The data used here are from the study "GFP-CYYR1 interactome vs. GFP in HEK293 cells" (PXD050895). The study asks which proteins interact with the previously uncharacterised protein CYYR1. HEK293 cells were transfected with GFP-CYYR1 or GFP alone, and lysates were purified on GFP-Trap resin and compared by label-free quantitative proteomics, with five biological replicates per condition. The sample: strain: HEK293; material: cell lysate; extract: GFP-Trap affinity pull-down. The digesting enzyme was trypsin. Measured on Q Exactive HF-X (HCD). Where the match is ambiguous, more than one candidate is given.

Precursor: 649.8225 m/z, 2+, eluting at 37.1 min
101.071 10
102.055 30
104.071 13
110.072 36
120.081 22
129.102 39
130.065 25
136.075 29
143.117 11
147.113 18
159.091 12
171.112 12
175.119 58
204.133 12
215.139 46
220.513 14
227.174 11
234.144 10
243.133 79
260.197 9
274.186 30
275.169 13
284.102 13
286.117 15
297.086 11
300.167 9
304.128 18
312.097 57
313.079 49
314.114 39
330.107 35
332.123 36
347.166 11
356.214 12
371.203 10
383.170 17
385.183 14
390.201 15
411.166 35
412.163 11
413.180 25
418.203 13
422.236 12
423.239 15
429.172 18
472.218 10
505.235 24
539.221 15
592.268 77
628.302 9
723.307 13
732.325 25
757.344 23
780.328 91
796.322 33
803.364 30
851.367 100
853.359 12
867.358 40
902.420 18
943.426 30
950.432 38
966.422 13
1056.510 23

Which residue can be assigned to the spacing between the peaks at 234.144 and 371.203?
Observed difference: 137.059. Matching residue: histidine (H). Residue mass: 137.059.

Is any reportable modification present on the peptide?
No, there is none to report.

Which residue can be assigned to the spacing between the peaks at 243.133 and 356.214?
The difference is 113.081, which corresponds to leucine or isoleucine (L/I), residue mass 113.084.

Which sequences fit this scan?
{"IELWEQEHSK": "99%"}

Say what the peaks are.
Imm-Q	101.071
Imm-E	102.055
Imm-H	110.072
y1-18	129.102
y1	147.113
Imm-W	159.091
a2	215.139
y2	234.144
b2	243.133
b3	356.214
y3	371.203
y7^2+	472.218
y5	628.302
y6	757.344
y7	943.426
y8	1056.510

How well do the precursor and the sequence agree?
Calculated m/z: 649.8224; error: +0.1 ppm.

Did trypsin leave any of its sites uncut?
Count: 0.

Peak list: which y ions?
y1, y2, y3, y5, y6, y7 and y8.

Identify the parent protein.
Protein regulator of cytokinesis 1 (PRC1, O43663), residues 410 to 419.